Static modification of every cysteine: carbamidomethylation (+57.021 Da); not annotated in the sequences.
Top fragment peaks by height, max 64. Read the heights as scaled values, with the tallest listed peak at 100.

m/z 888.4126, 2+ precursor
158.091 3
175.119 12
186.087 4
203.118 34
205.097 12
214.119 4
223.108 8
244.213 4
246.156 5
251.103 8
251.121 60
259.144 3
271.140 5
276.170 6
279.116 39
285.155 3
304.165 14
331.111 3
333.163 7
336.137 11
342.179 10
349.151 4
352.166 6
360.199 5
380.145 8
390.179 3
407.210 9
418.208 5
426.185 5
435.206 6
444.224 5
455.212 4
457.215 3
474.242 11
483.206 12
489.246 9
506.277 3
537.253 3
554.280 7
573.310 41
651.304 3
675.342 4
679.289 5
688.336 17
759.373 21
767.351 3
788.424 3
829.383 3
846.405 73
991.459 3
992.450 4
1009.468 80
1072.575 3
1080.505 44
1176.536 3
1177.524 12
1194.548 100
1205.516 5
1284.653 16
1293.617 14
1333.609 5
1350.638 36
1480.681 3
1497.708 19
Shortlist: {"FMFGVNAYSADVNNAR": 0.99}
Modified residues: none; Formula: C78H114N22O24S; Calculated mass: 1774.8097 Da; Precursor error: +0.5 ppm; Bond coverage: 14 of 15; Neutral mass: 1774.811 Da; Order not fixed by the main ion series: F1-M2
Assignments:
1194.548	y_11
1009.468	y_9
846.405	y_8
251.121	a_2
1080.505	y_10
573.310	y_5
279.116	b_2
1350.638	y_13
759.373	y_7
1497.708	y_14
688.336	y_6
1293.617	y_12
304.165	int FGV
1177.524	y_11-NH3
483.206	b_4
175.119	y_1
205.097	int FG
336.137	int MFG
474.242	y_4
342.179	int GVNA
435.206	int MFGV
246.156	y_2
1333.609	y_13-NH3
418.208	int FGVN
271.140	int GVN
426.185	b_3
360.199	y_3
679.289	b_6-NH3
186.087	int NA
214.119	int VN
992.450	y_9-NH3
455.212	a_4
349.151	int NAY
457.215	y_4-NH3
158.091	y_1-NH3
1176.536	y_11-H2O
767.351	b_7
991.459	y_9-H2O
1480.681	y_14-NH3
829.383	y_8-NH3
285.155	int VNA
Probably mixed in: SYELPDGQVITVGNER (2+, m/z 888.94): b_2 251.103, b_3 380.145, y_6 675.342, y_7 788.424, y_10 1072.575, y_12 1284.653

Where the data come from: Sample origin: Entamoeba histolytica HM-1:IMSS. Experimental condition: strain: HM-1:IMSS; material: trophozoites; genotype: empty vector (pEhEx-HA mock); treatment: DSP crosslinking; medium: BIS medium; extract: anti-HA co-immunoprecipitation eluate. Proteins were digested with trypsin. These spectra were measured on Orbitrap Fusion Lumos.